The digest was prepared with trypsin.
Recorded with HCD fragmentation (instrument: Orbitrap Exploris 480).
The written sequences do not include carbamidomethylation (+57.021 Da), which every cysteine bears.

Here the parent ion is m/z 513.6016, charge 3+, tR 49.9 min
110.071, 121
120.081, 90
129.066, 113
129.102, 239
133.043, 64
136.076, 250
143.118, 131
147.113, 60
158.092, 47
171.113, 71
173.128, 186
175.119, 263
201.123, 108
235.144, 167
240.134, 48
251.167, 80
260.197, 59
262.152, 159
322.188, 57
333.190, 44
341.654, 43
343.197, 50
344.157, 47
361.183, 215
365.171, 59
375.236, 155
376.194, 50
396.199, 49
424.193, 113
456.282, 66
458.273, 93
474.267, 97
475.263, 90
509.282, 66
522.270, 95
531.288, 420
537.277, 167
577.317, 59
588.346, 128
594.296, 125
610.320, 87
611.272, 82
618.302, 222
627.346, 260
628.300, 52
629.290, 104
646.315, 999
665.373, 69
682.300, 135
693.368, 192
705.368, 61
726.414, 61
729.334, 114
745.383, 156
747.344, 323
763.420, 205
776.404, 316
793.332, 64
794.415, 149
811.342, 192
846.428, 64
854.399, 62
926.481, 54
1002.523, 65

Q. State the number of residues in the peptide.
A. It has 16 residues.

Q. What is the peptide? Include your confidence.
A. AGASHIGVTVN[Deamidated]GLGER
Confidence in the match: 99%
Alternatives: n/a

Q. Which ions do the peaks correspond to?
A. 110.071 H immonium, 129.066 b2, 143.118 internal IG-CO, 158.092 y1-NH3, 171.113 internal IG, 173.128 internal VT-CO, 175.119 y1, 201.123 internal VT, 344.157 y3-NH3, 361.183 y3, 396.199 a5, 424.193 b5, 474.267 y4, 509.282 a6, 531.288 y5, 537.277 b6, 594.296 b7, 628.300 y6-H2O, 629.290 y6-NH3, 646.315 y6, 665.373 a8, 693.368 b8, 745.383 y7, 776.404 b9-H2O, 794.415 b9, 846.428 y8, 1002.523 y10

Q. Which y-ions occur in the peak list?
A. y1, y3, y4, y5, y6, y7, y8 and y10.